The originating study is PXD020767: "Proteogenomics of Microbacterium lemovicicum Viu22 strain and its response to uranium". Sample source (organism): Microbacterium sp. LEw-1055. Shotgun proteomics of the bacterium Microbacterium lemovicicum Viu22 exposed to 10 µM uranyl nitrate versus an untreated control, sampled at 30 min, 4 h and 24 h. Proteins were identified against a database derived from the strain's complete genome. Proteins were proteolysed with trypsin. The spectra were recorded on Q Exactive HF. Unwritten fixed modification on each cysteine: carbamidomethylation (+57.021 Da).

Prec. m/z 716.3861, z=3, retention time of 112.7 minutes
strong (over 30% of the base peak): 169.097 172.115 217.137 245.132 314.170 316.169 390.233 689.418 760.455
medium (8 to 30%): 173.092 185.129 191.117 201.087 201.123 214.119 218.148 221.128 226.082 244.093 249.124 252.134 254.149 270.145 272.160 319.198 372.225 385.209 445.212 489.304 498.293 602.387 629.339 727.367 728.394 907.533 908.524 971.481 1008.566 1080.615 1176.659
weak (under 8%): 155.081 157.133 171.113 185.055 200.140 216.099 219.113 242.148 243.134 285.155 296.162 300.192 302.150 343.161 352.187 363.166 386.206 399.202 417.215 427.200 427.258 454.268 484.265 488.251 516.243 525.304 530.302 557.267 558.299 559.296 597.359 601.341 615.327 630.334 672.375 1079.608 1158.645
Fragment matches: y2 +AK = 218.148, y3 +T = 319.198, y4 +A = 390.233, y5 +V = 489.304, y6 +L = 602.387, y7 +S = 689.418, y8 +A = 760.455, y9 +F = 907.533, y9^2 = 454.268, y10 +T = 1008.566, y11 +A = 1079.608, y12 +P = 1176.659, b2 +ML = 245.132, b3 +A = 316.169, b4 +E = 445.212, b5 +L = 558.299, b6 +A = 629.339, b7 +V = 728.394, b9 +NE = 971.481, y2-18 = 200.140, y2-17 = 201.123, y4-18 = 372.225, y12-18 = 1158.645, b4-18 = 427.200, a2 = 217.137, a4 = 417.215, a5 = 530.302, a6 = 601.341, int AT-18 = 155.081, int LA-28 = 157.133, int PA = 169.097, int AV = 171.113, int AT = 173.092, int LA = 185.129, int FA-28 = 191.117, int AE = 201.087, int VN = 214.119, int NE-28 = 216.099, int FA = 219.113, int TF-28 = 221.128, int NE-18 = 226.082, int EL = 243.134, int NE = 244.093, int TF = 249.124, int PAT-18 = 252.134, int ASL-18 = 254.149, int PAT = 270.145, int ASL = 272.160, int AVN = 285.155, int LAE-18 = 296.162, int SLV = 300.192, int LAE = 314.170, int VNE = 343.161, int AELA = 385.209, int LAEL = 427.258, int PATFA = 488.251
Best hit: MLAELAVNEPATFASLVATAK - 0.99
PTMs: none; Formula: C96H159N23O30S; Precursor error: +1.0 ppm; Matched intensity: 87%; Measured neutral mass: 2146.136 Da; Order not fixed by the main ion series: M1-L2, N8-E9, A20-K21